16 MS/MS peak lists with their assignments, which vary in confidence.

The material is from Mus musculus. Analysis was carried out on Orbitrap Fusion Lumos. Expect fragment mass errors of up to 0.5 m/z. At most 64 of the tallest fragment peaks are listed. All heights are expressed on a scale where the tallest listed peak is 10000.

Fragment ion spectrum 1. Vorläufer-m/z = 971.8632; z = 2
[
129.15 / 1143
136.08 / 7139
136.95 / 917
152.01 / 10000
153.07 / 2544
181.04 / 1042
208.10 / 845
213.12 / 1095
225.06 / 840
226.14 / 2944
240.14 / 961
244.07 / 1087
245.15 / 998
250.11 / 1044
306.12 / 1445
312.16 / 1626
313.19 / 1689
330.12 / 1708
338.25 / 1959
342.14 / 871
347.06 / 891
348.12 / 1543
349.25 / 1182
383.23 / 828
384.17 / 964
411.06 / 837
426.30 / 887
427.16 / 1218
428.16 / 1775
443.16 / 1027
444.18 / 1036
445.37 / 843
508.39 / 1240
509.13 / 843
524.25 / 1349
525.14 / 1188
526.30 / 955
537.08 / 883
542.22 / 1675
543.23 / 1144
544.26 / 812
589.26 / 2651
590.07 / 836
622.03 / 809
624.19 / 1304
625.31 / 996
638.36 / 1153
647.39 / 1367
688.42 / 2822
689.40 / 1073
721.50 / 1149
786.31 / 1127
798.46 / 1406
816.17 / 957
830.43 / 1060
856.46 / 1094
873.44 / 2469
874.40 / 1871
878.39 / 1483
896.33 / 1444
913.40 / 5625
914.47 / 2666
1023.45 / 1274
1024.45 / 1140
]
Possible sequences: unassigned

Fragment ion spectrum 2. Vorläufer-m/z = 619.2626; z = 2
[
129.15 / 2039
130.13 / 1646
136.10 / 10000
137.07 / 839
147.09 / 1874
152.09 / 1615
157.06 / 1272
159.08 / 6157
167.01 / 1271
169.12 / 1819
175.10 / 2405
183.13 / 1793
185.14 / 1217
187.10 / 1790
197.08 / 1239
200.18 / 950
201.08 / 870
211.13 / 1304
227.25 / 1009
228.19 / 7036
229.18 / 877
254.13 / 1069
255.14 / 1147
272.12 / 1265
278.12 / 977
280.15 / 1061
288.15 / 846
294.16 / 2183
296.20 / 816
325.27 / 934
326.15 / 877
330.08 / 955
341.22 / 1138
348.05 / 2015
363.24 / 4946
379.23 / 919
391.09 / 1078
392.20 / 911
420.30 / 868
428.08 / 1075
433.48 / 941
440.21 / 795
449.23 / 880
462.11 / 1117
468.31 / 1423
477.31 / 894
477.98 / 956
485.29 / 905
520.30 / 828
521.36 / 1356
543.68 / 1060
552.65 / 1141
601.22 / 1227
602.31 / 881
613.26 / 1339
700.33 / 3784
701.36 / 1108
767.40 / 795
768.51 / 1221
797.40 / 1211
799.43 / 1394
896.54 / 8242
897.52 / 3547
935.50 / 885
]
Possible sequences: {"SVSS[Phospho]PSSFTMK": "75%", "SVS[Phospho]SPSSFTMK": "20%"}
Fragment annotation, assuming the first: 129.15: y1-H2O; 147.09: y1; 159.08: a2; 169.12: b2-H2O; 187.10: b2; 278.12: y2; 379.23: y3; 440.21: b5-H3PO4; 613.26: y5; 700.33: y6; 701.36: y6 M+1; 797.40: y7

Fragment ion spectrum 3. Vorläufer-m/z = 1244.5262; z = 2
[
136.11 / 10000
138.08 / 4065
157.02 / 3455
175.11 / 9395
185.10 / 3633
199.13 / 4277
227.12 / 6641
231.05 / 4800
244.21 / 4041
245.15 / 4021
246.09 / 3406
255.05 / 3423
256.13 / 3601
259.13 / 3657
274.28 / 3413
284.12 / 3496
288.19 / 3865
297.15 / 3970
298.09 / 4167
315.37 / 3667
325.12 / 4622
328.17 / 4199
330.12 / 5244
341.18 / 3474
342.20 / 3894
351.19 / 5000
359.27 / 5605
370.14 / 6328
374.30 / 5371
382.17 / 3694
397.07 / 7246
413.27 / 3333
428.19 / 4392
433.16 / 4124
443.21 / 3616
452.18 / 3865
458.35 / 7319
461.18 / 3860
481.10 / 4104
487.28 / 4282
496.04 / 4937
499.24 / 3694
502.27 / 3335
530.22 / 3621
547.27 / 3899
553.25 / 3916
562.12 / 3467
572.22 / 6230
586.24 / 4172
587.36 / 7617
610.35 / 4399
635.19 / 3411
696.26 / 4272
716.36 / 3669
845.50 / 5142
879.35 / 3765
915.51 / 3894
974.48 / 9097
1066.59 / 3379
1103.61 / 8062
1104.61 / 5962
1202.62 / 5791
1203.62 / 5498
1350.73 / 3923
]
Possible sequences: no peptide assigned

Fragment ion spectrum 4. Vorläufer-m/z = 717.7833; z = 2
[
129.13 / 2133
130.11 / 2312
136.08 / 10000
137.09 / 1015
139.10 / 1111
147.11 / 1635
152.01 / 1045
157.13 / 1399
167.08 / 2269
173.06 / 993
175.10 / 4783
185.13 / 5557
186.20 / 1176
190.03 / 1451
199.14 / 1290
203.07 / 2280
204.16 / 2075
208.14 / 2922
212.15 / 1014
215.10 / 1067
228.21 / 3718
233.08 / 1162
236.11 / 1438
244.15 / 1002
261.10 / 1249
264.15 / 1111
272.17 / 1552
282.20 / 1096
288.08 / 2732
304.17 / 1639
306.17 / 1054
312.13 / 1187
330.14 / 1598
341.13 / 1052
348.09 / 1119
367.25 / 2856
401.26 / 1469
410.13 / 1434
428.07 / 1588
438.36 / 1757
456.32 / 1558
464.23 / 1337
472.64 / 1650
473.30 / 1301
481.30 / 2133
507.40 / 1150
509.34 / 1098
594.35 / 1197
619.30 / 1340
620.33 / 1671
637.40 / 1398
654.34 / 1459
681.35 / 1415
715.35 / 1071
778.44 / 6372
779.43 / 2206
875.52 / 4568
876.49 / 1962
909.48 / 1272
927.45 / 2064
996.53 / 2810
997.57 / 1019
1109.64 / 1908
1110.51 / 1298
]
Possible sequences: {"DSCSS[Phospho]PPSLNYGK": "85%", "DSCS[Phospho]SPPSLNYGK": "15%"}
Molecular formula: C56H88N15O25PS | Calculated mass: 1433.5534 Da | Residues the ladder does not order: D1-S2, S4-S5
Fragment annotation, assuming the first: 129.13: y1-H2O; 130.11: y1-NH3; 136.08: immonium Y; 147.11: y1; 175.10: a2; 185.13: b2-H2O; 203.07: b2; 204.16: y2; 288.08: b3-H2O; 306.17: b3; 367.25: y3; 438.36: y8++; 464.23: y4-NH3; 481.30: y4; 594.35: y5; 681.35: y6; 778.44: y7; 779.43: y7 M+1; 875.52: y8; 876.49: y8 M+1

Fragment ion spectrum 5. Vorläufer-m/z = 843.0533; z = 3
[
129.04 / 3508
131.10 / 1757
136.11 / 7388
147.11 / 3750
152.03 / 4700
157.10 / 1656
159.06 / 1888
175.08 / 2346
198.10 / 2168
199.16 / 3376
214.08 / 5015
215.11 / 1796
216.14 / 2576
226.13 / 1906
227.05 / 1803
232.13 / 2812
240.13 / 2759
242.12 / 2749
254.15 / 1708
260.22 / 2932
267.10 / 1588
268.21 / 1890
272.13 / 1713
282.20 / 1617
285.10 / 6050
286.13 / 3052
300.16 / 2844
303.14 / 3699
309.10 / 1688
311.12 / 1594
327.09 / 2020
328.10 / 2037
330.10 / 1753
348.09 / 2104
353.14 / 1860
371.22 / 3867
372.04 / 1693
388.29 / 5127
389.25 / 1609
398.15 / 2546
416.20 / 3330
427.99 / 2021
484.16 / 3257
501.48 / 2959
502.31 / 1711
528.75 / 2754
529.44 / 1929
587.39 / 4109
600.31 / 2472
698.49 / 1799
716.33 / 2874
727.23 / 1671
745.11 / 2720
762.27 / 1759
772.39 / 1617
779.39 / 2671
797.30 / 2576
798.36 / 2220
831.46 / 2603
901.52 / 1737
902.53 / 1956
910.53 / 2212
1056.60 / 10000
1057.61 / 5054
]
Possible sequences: {"SGSALLQSQS[Phospho]STEDPKDEPTELK": "40%", "SGSALLQSQSS[Phospho]TEDPKDEPTELK": "25%", "SGSALLQSQSST[Phospho]EDPKDEPTELK": "20%", "SGSALLQS[Phospho]QSSTEDPKDEPTELK": "10%"}
Fragment annotation, assuming the first: 129.04: y1-H2O; 147.11: y1; 214.08: b3-H2O; 232.13: b3; 260.22: y2; 285.10: b4-H2O; 303.14: b4; 371.22: y3-H2O; 389.25: y3; 416.20: b5; 528.75: y9++; 587.39: y5; 716.33: y6; 745.11: y13++; 779.39: y14-H3PO4++; 831.46: y7; 1056.60: y9; 1057.61: y9 M+1

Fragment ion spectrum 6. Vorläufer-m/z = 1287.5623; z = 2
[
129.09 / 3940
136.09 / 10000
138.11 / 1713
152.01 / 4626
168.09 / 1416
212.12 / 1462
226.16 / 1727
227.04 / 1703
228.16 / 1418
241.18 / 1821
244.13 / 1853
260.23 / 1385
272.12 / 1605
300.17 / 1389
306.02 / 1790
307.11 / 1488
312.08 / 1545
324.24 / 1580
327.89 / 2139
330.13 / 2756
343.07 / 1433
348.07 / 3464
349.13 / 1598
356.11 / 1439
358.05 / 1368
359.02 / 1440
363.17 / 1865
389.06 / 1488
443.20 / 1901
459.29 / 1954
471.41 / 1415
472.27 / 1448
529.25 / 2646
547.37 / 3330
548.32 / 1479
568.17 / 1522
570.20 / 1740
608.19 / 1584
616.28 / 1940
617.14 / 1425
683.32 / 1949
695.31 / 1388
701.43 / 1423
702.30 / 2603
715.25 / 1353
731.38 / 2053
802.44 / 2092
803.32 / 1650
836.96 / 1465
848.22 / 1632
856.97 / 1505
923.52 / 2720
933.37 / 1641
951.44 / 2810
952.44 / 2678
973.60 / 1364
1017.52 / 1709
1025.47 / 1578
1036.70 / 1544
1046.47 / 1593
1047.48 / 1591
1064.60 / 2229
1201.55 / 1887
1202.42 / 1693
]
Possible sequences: {"MPETNQLHLPNPSSQADS[Phospho]PSSEK": "90%", "MPETNQLHLPNPSSQADSPS[Phospho]SEK": "5%"}
Molecular formula: C103H165N30O43PS | Calculated mass: 2573.1105 Da | Residues the ladder does not order: M1-T4, N5-Q6, L7-H8, P10-S18, P19-S20, S21-K23
Fragment annotation, assuming the first: 129.09: y1-H2O; 330.13: a3; 363.17: y3; 459.29: b4; 547.37: y5; 548.32: y5 M+1; 616.28: y6-H3PO4; 683.32: b6-H2O; 701.43: b6; 731.38: y7-H3PO4; 802.44: y8-H3PO4; 923.52: a8; 951.44: b8; 1017.52: y10-H3PO4; 1064.60: b9; 1201.55: y12-H3PO4; 1202.42: y12-H3PO4 M+1

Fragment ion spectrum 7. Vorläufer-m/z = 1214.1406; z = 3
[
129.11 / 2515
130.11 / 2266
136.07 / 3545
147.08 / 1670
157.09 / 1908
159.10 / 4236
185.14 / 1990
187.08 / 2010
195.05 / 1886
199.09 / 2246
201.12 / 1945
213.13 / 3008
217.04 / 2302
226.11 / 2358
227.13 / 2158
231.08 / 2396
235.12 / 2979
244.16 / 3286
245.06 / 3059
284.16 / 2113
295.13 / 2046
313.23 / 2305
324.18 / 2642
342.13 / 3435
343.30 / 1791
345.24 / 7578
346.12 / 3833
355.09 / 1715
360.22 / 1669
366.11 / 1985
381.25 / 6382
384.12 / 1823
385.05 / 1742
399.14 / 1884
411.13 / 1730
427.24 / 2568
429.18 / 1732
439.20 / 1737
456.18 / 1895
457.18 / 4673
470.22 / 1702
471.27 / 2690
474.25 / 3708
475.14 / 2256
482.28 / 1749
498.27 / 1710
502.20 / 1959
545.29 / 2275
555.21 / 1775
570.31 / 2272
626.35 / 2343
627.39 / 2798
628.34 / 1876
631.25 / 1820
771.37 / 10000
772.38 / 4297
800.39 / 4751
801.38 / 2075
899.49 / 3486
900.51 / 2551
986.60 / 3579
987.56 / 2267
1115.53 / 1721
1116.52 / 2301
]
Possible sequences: unknown

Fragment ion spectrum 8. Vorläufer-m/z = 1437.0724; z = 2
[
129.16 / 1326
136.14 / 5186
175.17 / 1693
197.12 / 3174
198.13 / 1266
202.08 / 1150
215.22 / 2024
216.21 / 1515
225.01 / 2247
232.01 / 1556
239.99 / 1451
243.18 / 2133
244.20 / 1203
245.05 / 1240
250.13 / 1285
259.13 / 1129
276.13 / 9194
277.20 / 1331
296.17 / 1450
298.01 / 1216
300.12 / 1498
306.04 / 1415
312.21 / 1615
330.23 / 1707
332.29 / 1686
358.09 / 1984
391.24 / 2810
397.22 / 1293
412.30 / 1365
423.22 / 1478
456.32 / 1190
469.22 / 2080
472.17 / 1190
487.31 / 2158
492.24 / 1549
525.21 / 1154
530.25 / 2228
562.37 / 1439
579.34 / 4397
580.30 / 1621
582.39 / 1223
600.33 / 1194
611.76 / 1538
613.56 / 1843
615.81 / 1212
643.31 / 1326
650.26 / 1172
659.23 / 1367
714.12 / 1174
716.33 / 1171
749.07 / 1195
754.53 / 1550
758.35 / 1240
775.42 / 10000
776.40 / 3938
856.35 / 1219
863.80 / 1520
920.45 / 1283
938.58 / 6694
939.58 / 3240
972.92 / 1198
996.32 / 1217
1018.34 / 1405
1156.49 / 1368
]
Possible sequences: unknown

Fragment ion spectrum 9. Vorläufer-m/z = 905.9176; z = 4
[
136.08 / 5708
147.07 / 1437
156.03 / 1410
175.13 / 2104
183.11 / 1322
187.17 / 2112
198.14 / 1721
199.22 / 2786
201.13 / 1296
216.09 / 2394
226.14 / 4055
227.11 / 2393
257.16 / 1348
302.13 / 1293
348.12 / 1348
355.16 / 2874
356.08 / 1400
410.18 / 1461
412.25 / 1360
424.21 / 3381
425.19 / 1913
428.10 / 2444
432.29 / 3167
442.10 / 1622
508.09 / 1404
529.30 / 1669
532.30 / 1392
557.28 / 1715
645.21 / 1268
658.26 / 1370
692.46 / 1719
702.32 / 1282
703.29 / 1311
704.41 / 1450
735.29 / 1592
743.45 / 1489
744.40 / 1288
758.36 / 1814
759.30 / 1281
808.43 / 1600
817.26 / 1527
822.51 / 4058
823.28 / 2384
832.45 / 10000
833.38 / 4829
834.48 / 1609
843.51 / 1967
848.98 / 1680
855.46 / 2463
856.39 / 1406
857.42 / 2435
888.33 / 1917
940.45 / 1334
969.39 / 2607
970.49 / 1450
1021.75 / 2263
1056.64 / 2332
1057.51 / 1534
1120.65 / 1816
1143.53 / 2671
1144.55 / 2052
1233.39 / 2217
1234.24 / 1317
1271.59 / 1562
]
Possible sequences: no confident match

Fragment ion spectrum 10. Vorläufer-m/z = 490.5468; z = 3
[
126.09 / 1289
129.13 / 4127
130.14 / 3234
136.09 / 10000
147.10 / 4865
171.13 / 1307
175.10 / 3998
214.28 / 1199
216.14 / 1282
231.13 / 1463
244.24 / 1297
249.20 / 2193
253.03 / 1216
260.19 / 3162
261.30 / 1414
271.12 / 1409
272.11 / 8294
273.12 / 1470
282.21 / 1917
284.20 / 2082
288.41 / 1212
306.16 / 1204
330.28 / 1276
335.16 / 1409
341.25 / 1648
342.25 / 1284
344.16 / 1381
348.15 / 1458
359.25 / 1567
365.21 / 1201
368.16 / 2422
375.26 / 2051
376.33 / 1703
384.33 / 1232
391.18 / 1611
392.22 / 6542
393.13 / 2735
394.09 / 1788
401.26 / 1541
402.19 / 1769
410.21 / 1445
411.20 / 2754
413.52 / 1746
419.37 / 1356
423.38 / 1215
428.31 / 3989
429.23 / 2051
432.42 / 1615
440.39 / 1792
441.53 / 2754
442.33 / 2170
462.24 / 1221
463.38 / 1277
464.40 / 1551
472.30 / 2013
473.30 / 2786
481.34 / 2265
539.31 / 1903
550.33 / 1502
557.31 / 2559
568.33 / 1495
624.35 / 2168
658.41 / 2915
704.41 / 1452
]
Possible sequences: {"STSQLS[Phospho]QTESGHK": "85%"}
Molecular formula: C55H93N18O27P | Calculated mass: 1468.6195 Da | Residues the ladder does not order: S1-Q7
Fragment annotation: 129.13: y1-H2O; 147.10: y1; 171.13: b2-H2O or y3++; 284.20: y2; 341.25: y3; 410.21: y4-H2O; 411.20: y4-NH3; 428.31: y4; 539.31: y5-H2O; 557.31: y5; 658.41: y6

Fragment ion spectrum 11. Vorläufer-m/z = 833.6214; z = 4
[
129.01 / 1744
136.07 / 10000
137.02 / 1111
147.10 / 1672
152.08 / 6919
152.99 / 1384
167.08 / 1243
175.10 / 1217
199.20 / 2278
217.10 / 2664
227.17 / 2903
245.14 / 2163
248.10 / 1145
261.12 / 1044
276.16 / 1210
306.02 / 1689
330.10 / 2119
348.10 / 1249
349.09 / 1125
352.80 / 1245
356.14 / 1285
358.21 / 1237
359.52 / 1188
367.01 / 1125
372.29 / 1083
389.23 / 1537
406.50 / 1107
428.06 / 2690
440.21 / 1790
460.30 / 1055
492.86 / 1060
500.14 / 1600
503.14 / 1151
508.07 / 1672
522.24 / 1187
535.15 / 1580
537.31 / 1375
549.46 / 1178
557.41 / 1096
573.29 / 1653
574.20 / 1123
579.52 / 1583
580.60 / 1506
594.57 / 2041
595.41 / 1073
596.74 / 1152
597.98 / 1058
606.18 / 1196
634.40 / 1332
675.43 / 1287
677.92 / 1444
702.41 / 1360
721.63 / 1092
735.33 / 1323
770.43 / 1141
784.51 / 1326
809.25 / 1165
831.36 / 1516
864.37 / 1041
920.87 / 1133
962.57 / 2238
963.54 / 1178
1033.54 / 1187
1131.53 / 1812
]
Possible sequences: {"KLES[Phospho]PPPSTNPFLEDETT[Phospho]PEMEELALEK": "60%", "KLES[Phospho]PPPSTNPFLEDET[Phospho]TPEMEELALEK": "20%", "KLES[Phospho]PPPS[Phospho]TNPFLEDETTPEMEELALEK": "10%", "KLES[Phospho]PPPST[Phospho]NPFLEDETTPEMEELALEK": "5%"}
Fragment annotation, assuming the first: 147.10: y1; 276.16: y2; 389.23: y3; 440.21: b4-H3PO4; 460.30: y4; 537.31: b5-H3PO4; 573.29: y5; 634.40: b6-H3PO4; 702.41: y6; 831.36: y7; 962.57: y8; 963.54: y8 M+1; 1033.54: b10-H3PO4; 1131.53: b10

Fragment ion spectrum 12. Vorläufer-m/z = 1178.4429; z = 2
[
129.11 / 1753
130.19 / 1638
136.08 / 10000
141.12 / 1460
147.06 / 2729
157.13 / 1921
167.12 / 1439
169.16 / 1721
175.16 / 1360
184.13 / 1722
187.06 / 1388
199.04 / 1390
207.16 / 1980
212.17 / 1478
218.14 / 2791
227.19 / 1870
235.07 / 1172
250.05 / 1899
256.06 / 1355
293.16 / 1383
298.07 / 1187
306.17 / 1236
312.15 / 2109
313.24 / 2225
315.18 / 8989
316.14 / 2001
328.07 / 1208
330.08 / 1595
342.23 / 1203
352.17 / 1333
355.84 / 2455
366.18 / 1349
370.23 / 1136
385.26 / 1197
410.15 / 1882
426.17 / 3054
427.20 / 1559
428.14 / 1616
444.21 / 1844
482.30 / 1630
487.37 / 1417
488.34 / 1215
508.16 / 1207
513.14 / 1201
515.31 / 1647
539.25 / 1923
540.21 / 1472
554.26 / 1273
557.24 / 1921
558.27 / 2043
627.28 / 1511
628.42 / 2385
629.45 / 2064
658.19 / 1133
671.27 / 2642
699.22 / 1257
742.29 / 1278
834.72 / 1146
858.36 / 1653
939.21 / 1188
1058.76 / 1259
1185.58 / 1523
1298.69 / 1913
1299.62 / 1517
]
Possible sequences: {"YAGS[Phospho]GEEDALS[Phospho]EEDDLAEPAK": "99%"}
Molecular formula: C91H140N22O47P2 | Calculated mass: 2354.8716 Da | Residues the ladder does not order: Y1-A2, G3-E13
Fragment annotation: 129.11: y1-H2O; 147.06: y1; 207.16: a2; 218.14: y2; 235.07: b2; 315.18: y3; 426.17: y4-H2O; 444.21: y4; 515.31: y5; 628.42: y6; 858.36: y8; 1185.58: y11-H3PO4; 1298.69: y12-H3PO4; 1299.62: y12-H3PO4 M+1

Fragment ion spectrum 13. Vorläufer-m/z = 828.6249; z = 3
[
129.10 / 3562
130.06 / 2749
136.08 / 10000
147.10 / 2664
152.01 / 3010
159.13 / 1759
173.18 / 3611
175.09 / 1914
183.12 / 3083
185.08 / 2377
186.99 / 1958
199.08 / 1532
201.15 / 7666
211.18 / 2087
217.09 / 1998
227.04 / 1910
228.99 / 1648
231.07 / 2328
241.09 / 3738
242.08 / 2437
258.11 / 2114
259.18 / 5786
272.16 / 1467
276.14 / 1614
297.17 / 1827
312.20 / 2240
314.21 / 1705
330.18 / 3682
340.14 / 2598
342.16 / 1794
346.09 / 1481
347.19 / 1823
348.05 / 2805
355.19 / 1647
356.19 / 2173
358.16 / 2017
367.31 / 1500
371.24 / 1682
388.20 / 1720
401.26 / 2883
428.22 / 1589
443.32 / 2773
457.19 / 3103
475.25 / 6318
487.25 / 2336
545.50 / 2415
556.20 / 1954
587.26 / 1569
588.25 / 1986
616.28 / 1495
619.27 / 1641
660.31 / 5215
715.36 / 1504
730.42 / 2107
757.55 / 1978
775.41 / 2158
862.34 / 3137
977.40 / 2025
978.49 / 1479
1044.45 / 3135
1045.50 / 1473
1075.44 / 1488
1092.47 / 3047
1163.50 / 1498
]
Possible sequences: {"EVEEFSEEEDADDSDDS[Phospho]EAEK": "99%"}
Molecular formula: C95H139N22O54P | Calculated mass: 2482.8545 Da | Residues the ladder does not order: E1-V2, F5-D12, D13-E18
Fragment annotation: 129.10: y1-H2O; 147.10: y1; 201.15: a2; 211.18: b2-H2O; 228.99: b2; 258.11: y2-H2O; 276.14: y2; 330.18: a3; 340.14: b3-H2O; 347.19: y3; 358.16: b3; 487.25: b4; 616.28: b5-H2O; 660.31: y6-H3PO4; 775.41: y7-H3PO4; 862.34: y8-H3PO4; 977.40: y9-H3PO4; 978.49: y9-H3PO4 M+1; 1075.44: y9; 1163.50: y11-H3PO4

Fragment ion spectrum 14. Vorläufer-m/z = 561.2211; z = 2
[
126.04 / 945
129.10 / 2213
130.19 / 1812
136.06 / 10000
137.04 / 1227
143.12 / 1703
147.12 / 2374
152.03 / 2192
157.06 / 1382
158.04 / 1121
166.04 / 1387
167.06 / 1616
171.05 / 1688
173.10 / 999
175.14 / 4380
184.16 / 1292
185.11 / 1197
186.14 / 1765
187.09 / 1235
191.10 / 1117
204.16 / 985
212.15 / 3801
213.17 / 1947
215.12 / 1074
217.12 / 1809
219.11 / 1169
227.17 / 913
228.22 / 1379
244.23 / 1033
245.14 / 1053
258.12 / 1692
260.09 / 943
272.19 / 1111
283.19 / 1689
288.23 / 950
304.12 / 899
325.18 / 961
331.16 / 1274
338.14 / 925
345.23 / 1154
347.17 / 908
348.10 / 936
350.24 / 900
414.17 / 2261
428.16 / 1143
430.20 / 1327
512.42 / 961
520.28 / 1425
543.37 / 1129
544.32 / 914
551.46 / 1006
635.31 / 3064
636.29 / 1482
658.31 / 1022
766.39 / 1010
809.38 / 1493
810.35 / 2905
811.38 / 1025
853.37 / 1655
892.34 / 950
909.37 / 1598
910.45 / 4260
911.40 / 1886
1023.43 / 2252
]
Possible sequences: {"LGSMDS[Phospho]FER": "98%"}
Molecular formula: C43H69N12O19PS | Calculated mass: 1120.4260 Da | Residues the ladder does not order: L1-G2, M4-F7
Fragment annotation: 143.12: a2; 157.06: y1-H2O; 171.05: b2; 175.14: y1; 258.12: b3; 304.12: y2; 512.42: precursor-H3PO4++; 520.28: y4-H3PO4; 635.31: y5-H3PO4; 636.29: y5-H3PO4 M+1; 766.39: y6-H3PO4; 853.37: y7-H3PO4; 910.45: y8-H3PO4; 911.40: y8-H3PO4 M+1

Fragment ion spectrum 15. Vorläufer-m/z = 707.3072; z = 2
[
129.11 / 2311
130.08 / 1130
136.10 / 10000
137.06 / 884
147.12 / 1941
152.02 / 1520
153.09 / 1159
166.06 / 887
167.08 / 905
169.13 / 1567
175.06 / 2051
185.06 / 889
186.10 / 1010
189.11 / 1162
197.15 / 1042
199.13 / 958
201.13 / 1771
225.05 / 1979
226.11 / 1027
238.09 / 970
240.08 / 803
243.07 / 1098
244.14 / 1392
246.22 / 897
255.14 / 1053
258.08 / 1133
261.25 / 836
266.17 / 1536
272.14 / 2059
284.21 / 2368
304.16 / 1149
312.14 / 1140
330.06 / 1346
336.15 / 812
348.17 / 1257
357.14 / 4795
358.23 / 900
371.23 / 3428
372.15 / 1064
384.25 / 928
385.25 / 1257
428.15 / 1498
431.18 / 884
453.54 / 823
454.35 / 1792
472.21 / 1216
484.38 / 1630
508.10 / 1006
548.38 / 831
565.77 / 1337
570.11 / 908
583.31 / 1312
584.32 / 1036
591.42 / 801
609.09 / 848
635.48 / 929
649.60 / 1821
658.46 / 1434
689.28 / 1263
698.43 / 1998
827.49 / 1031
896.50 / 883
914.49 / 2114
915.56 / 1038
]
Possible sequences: {"QGS[Phospho]FSEDVISHK": "95%"}
Molecular formula: C57H89N16O24P | Calculated mass: 1412.5973 Da | Residues the ladder does not order: Q1-G2, S3-F4, E6-D7
Fragment annotation: 129.11: y1-H2O; 147.12: y1; 169.13: b2-NH3; 186.10: b2; 255.14: b3-H3PO4; 266.17: y2-H2O; 284.21: y2; 336.15: b3-NH3; 371.23: y3; 372.15: y3 M+1; 472.21: a4; 484.38: y4; 570.11: b5-NH3; 583.31: y5; 658.46: precursor-H3PO4++; 827.49: y7; 896.50: y8-H2O; 914.49: y8; 915.56: y8 M+1

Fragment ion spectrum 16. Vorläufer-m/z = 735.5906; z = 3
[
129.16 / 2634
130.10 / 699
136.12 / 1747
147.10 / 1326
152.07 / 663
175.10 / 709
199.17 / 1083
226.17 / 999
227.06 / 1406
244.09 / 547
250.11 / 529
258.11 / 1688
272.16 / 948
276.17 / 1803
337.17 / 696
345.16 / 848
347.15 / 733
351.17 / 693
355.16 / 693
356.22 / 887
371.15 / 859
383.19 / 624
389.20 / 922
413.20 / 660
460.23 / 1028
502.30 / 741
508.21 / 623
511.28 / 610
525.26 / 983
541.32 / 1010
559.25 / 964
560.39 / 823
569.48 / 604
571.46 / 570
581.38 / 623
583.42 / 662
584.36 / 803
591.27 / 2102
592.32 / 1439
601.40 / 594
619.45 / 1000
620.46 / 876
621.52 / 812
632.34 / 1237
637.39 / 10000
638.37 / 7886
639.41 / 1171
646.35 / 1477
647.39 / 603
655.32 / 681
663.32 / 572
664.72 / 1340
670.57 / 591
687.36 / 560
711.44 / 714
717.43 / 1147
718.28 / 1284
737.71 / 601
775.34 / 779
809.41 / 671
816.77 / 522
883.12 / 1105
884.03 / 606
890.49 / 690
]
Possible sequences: {"KPES[Phospho]SKDS[Phospho]S[Phospho]EDESGPEEK": "40%", "KPESS[Phospho]KDS[Phospho]S[Phospho]EDESGPEEK": "25%", "KPES[Phospho]S[Phospho]KDSS[Phospho]EDESGPEEK": "15%", "KPES[Phospho]S[Phospho]KDS[Phospho]SEDESGPEEK": "15%"}
Fragment annotation, assuming the first: 129.16: y1-H2O; 147.10: y1; 226.17: b2; 258.11: y2-H2O; 276.17: y2; 337.17: b3-H2O; 355.16: b3; 502.30: y4; 511.28: b5-H3PO4; 541.32: y5-H2O; 559.25: y5; 591.27: b5-H2O; 646.35: y6; 647.39: y6 M+1; 775.34: y7; 890.49: y8